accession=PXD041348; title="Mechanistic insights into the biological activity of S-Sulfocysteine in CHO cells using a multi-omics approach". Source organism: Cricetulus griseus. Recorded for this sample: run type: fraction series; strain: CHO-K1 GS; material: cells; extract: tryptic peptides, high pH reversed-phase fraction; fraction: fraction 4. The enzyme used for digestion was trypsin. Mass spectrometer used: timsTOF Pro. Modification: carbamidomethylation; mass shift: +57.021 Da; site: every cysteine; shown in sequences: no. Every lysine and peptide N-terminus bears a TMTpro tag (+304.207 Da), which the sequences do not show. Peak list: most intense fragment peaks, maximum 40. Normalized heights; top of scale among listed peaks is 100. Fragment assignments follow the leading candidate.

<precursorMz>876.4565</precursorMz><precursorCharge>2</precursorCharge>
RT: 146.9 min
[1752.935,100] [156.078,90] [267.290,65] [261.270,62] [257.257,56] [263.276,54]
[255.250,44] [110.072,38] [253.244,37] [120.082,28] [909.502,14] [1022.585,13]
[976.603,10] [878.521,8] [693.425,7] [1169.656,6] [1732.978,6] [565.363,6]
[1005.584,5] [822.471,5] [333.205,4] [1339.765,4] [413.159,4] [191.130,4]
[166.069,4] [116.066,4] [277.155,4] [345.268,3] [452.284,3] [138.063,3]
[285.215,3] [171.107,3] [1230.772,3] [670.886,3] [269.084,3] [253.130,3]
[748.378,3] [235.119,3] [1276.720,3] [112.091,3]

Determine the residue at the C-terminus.
The residue is histidine (H).

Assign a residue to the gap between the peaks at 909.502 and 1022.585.
That is a gap of 113.083, so it matches leucine or isoleucine (L/I) (residue mass 113.084).

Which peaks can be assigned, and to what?
156.078 -> y1 | 110.072 -> imm. H | 120.082 -> imm. F | 909.502 -> b5 | 1022.585 -> b6 | 693.425 -> b3 | 1169.656 -> b7 | 565.363 -> b2 | 822.471 -> b4 | 1339.765 -> b9 | 413.159 -> y3 | 452.284 -> b1 | 253.130 -> y2 | 235.119 -> y2-H2O

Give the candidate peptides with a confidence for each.
#1 FIQESIFGICPH (99%)

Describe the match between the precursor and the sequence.
Referenced to the computed m/z of 876.4591, the error is -3.0 ppm.

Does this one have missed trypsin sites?
It has none.

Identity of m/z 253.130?
m/z 253.130 represents y2, namely the last 2 residues (PH), charge 1+.

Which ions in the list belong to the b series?
b1, b2, b3, b4, b5, b6, b7 and b9.